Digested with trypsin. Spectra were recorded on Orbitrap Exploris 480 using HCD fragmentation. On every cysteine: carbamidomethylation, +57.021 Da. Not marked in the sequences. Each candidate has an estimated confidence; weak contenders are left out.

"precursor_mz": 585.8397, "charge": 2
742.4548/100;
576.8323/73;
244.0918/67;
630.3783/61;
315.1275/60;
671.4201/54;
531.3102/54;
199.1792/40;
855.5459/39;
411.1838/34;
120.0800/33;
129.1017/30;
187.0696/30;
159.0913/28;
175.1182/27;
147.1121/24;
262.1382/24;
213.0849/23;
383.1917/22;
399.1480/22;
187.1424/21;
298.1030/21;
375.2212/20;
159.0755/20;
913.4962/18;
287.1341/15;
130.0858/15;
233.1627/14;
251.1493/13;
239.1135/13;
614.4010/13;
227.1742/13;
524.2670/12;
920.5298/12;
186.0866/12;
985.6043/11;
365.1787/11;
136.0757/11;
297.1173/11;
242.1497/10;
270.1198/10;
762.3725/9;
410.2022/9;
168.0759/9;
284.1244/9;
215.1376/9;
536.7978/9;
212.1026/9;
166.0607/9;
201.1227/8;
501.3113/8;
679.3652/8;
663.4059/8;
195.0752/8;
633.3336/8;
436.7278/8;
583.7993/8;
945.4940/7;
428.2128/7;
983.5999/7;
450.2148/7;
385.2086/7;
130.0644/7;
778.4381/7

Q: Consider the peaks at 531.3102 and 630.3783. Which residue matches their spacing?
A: Gap of 99.0681 observed, consistent with residue mass 99.0684 for valine (V).

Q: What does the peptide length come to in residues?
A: The peptide has 11 residues.

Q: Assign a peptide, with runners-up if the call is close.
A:
* QGELLVGVLDK [99%]

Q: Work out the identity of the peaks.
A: {"y1-H2O": 129.1017, "y1-NH3": 130.0858, "y1": 147.1121, "b2-H2O": 168.0759, "b2": 186.0866, "y2": 262.1382, "a3": 287.1341, "b3-H2O": 297.1173, "b3-NH3": 298.1030, "b3": 315.1275, "y3": 375.2212, "GVLD internal": 385.2086, "b4-H2O": 410.2022, "b4-NH3": 411.1838, "b4": 428.2128, "b5-NH3": 524.2670, "y5": 531.3102, "precursor-H2O²⁺": 576.8323, "y6": 630.3783, "b8-H2O": 778.4381}

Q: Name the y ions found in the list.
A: y1, y2, y3, y5 and y6.